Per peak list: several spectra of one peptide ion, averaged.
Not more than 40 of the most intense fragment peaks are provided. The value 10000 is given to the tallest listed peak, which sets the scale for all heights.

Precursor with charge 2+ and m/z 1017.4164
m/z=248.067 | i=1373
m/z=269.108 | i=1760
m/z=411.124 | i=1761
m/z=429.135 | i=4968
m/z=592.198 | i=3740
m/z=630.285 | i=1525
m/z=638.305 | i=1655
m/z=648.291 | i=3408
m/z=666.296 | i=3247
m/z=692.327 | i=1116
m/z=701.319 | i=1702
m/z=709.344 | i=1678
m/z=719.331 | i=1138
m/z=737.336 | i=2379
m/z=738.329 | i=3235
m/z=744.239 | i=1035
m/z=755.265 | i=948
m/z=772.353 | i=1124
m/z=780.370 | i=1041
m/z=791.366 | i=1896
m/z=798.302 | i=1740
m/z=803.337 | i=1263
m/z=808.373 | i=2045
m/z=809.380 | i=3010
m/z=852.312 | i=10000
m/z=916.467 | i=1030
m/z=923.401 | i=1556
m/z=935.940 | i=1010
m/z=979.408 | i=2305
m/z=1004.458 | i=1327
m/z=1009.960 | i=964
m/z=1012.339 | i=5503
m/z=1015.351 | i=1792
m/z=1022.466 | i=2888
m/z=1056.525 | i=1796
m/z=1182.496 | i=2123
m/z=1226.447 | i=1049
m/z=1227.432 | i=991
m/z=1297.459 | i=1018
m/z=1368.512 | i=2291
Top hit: GSYSTGLAADVC[Carbamidomethyl]PYYC[Carbamidomethyl]SY
ID confidence: very strong
Also possible: none in contention
PTMs: carbamidomethylation on C12 and carbamidomethylation on C16; Formula: C89H124N20O31S2; Monoisotopic mass: 2032.8183 Da; Share of listed intensity explained: 69%; Bonds covered: 10 of 17; Order not fixed by the main ion series: G1-L7, S17-Y18
Peak labels: 248.07: int C[Carbamidomethyl]S; 269.11: y2; 411.12: y3-H2O; 429.14: y3; 592.20: y4; 638.31: a7; 648.29: b7-H2O; 666.30: b7; 709.34: a8; 719.33: b8-H2O; 737.34: b8; 755.27: y5; 780.37: a9; 808.37: b9; 852.31: y6; 923.40: b10; 1004.46: b11-H2O; 1012.34: y7; 1022.47: b11; 1182.50: b12; 1226.45: y9; 1227.43: y9 13C; 1297.46: y10; 1368.51: y11

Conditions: This sample is of Zea mays origin. Fragmentation method: CID.